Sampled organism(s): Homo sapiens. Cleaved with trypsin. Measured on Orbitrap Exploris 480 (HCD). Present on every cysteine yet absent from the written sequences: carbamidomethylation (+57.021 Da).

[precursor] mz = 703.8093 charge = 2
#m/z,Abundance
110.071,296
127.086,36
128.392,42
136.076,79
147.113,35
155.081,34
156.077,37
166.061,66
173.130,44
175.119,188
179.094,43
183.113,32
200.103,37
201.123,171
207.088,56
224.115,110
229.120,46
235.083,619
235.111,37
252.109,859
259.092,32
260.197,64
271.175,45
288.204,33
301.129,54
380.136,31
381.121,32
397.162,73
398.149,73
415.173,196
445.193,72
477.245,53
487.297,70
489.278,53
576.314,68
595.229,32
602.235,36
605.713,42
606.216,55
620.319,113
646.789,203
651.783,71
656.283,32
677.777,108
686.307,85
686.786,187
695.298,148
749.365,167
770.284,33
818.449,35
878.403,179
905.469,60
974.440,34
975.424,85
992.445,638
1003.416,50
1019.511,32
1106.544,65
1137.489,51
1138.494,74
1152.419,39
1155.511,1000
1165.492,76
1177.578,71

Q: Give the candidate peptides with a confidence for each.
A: NHYNEEMSNLR, probability 0.99

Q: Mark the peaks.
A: 110.071 immonium H, 136.076 immonium Y, 175.119 y1, 224.115 a2, 235.083 b2-NH3, 252.109 b2, 259.092 internal EE, 271.175 y2-NH3, 288.204 y2, 301.129 internal HY, 397.162 b3-H2O, 398.149 b3-NH3, 415.173 b3, 489.278 y4, 620.319 y5, 646.789 y10++, 695.298 parent-NH3++, 749.365 y6, 878.403 y7, 974.440 y8-H2O, 975.424 y8-NH3, 992.445 y8, 1138.494 y9-NH3, 1155.511 y9
Further peaks fit a co-eluting peptide: EVASNSELVQSSR (2+), giving 229.120 b2, 477.245 y4, 576.314 y5, 905.469 y8, 1019.511 y9, 1106.544 y10, 1177.578 y11